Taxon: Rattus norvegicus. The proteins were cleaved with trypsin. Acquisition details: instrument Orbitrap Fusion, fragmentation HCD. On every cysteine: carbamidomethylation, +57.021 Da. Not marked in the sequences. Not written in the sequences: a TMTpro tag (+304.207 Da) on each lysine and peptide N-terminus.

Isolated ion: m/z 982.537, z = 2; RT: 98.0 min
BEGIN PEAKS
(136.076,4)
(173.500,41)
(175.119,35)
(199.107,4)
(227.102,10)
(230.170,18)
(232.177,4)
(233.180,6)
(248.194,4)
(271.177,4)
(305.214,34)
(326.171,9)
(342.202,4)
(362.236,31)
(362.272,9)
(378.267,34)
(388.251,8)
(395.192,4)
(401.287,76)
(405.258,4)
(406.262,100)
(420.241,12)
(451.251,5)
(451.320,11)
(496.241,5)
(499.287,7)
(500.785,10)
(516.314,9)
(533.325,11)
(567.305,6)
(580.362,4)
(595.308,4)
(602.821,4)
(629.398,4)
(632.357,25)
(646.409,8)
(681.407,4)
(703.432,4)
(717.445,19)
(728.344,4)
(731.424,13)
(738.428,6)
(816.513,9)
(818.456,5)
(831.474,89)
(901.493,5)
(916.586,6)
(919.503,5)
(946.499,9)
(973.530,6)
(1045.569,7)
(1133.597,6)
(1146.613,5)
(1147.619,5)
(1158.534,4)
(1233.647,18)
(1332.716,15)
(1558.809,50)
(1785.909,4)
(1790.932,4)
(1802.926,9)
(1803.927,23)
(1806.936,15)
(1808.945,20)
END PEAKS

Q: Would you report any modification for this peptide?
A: No reportable modification.

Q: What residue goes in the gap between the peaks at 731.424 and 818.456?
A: Difference 87.032, in line with serine (S) (residue mass 87.032).

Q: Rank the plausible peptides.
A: TPEVSTVDAMLDLIR
P(correct): 99%
Runners-up: none

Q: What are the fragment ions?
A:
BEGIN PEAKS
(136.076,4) [?]
(173.500,41) [?]
(175.119,35) [y1]
(199.107,4) [int PE-CO]
(227.102,10) [int PE]
(230.170,18) [?]
(232.177,4) [?]
(233.180,6) [?]
(248.194,4) [?]
(271.177,4) [y2-NH3]
(305.214,34) [tag ion]
(326.171,9) [int PEV]
(342.202,4) [int LDL]
(362.236,31) [?]
(362.272,9) [?]
(378.267,34) [a1]
(388.251,8) [?]
(395.192,4) [?]
(401.287,76) [y3]
(405.258,4) [?]
(406.262,100) [b1]
(420.241,12) [?]
(451.251,5) [?]
(451.320,11) [?]
(496.241,5) [?]
(499.287,7) [y4-NH3]
(500.785,10) [?]
(516.314,9) [y4]
(533.325,11) [?]
(567.305,6) [?]
(580.362,4) [?]
(595.308,4) [?]
(602.821,4) [?]
(629.398,4) [y5]
(632.357,25) [b3]
(646.409,8) [?]
(681.407,4) [?]
(703.432,4) [a4]
(717.445,19) [?]
(728.344,4) [?]
(731.424,13) [b4]
(738.428,6) [?]
(816.513,9) [?]
(818.456,5) [b5]
(831.474,89) [y7]
(901.493,5) [b6-H2O]
(916.586,6) [?]
(919.503,5) [b6]
(946.499,9) [y8]
(973.530,6) [prec-H2O^2]
(1045.569,7) [y9]
(1133.597,6) [b8]
(1146.613,5) [y10]
(1147.619,5) [y10+i]
(1158.534,4) [?]
(1233.647,18) [y11]
(1332.716,15) [y12]
(1558.809,50) [y14]
(1785.909,4) [?]
(1790.932,4) [?]
(1802.926,9) [?]
(1803.927,23) [?]
(1806.936,15) [?]
(1808.945,20) [?]
END PEAKS
Likely also present: DLLAVVFYGTEK/2 at m/z 982.07, with 451.320 -> y1, 533.325 -> b2, 580.362 -> y2, 646.409 -> b3, 681.407 -> y3, 717.445 -> b4, 738.428 -> y4, 816.513 -> b5